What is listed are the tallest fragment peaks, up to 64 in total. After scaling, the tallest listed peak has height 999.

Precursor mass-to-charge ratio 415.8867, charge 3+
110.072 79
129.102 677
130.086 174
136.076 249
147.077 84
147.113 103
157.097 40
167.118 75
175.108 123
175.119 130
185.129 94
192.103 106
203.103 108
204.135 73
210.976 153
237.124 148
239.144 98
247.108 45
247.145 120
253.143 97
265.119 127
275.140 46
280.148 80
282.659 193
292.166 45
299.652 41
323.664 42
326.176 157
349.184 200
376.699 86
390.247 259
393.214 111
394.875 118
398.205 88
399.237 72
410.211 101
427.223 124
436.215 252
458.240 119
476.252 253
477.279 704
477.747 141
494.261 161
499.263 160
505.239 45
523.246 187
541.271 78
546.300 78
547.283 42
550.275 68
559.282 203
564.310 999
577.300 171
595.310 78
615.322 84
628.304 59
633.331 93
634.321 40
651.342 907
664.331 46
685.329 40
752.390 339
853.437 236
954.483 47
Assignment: KYTTTSSSSRK
Assignment confidence: 0.99
Other candidates: nothing close
Mods: none; Monoisotopic mass: 1244.6361 Da; Share of listed intensity explained: 74%; Backbone bonds with an ion: 9 of 10; Precursor neutral mass: 1244.638 Da
Fragment matches: 129.102 y1-H2O; 130.086 y1-NH3; 136.076 imm. Y; 147.113 y1; 175.108 int TT-CO; 203.103 int TT; 237.124 int YT-CO; 239.144 y4++; 247.108 int YT-H2O; 265.119 int YT; 275.140 b2-NH3; 282.659 y5++; 292.166 b2; 326.176 y6++; 376.699 y7++; 390.247 y3; 393.214 b3; 410.211 prec-NH3+++; 427.223 y8++; 476.252 b4-H2O; 477.279 y4; 477.747 y9++; 494.261 b4; 541.271 b10-H2O++; 546.300 y5-H2O; 547.283 y5-NH3; 550.275 b10++; 559.282 y10++; 564.310 y5; 577.300 b5-H2O; 595.310 b5; 633.331 y6-H2O; 634.321 y6-NH3; 651.342 y6; 664.331 b6-H2O; 752.390 y7; 853.437 y8; 954.483 y9

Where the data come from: The sample was sourced from Homo sapiens. Conditions of this sample: material: stimulated saliva; extract: LysC and trypsin digest; method: nano-LC C18 reversed phase, Q Exactive HF, top12 DDA HCD. Method used for fragmentation: HCD.